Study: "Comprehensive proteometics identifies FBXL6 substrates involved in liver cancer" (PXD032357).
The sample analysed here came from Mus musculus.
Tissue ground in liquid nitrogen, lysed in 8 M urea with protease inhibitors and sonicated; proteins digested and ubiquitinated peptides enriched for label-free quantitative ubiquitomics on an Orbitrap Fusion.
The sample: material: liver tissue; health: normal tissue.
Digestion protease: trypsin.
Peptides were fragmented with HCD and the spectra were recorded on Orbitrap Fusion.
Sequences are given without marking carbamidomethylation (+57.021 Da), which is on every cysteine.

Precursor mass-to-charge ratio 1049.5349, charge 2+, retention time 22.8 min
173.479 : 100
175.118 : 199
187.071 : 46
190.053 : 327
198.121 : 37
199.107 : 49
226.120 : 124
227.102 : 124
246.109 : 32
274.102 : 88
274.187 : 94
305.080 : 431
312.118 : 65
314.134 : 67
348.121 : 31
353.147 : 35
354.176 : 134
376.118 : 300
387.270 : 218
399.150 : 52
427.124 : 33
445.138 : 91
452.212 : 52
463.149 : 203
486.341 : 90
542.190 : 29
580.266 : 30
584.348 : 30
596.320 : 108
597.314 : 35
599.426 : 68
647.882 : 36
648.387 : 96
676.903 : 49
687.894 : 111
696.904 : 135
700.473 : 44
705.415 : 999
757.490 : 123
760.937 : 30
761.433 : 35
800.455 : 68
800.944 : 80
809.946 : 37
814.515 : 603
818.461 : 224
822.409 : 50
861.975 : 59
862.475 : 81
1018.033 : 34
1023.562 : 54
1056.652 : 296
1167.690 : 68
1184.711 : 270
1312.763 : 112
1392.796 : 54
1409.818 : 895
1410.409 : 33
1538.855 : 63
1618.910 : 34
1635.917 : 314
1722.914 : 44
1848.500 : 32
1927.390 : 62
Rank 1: (+42.01)-M(+15.99)DASPEPQQK(+114.04)GGTLVLVR - high
Modifications: acetylation on the N-terminus, oxidation on M1 and a diglycine remnant of ubiquitin on K10; Chemical formula: C88H148N26O31S; Theoretical neutral mass: 2097.0525 Da; Backbone bonds with an ion: 17 of 17; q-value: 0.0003; Measured neutral mass: 2097.055 Da; Stretches of unproven order: none
Fragment annotation:
173.479 : 100 [unknown]
175.118 : 199 [y1]
187.071 : 46 [internal DA]
190.053 : 327 [b1]
198.121 : 37 [unknown]
199.107 : 49 [internal PE-28]
226.120 : 124 [internal PQ]
227.102 : 124 [internal PE]
246.109 : 32 [unknown]
274.102 : 88 [internal DAS]
274.187 : 94 [y2]
305.080 : 431 [b2]
312.118 : 65 [b3-64]
314.134 : 67 [internal SPE]
348.121 : 31 [a3]
353.147 : 35 [unknown]
354.176 : 134 [internal PQQ]
376.118 : 300 [b3]
387.270 : 218 [y3]
399.150 : 52 [b4-64]
427.124 : 33 [unknown]
445.138 : 91 [b4-18]
452.212 : 52 [internal PEPQ]
463.149 : 203 [b4]
486.341 : 90 [y4]
542.190 : 29 [b5-18]
580.266 : 30 [unknown]
584.348 : 30 [y10-17^2]
596.320 : 108 [unknown]
597.314 : 35 [unknown]
599.426 : 68 [y5]
647.882 : 36 [y11-18^2]
648.387 : 96 [unknown]
676.903 : 49 [unknown]
687.894 : 111 [unknown]
696.904 : 135 [y12-17^2]
700.473 : 44 [y6]
705.415 : 999 [y12^2]
757.490 : 123 [y7]
760.937 : 30 [y13-18^2]
761.433 : 35 [y13-18^2 iso1]
800.455 : 68 [unknown]
800.944 : 80 [unknown]
809.946 : 37 [y14-17^2]
814.515 : 603 [y8]
818.461 : 224 [y14^2]
822.409 : 50 [internal PEPQQK(+114.04)]
861.975 : 59 [y15^2]
862.475 : 81 [y15^2 iso1]
1018.033 : 34 [unknown]
1023.562 : 54 [unknown]
1056.652 : 296 [y9]
1167.690 : 68 [y10-17]
1184.711 : 270 [y10]
1312.763 : 112 [y11]
1392.796 : 54 [y12-17]
1409.818 : 895 [y12]
1410.409 : 33 [unknown]
1538.855 : 63 [y13]
1618.910 : 34 [unknown]
1635.917 : 314 [y14]
1722.914 : 44 [unknown]
1848.500 : 32 [unknown]
1927.390 : 62 [unknown]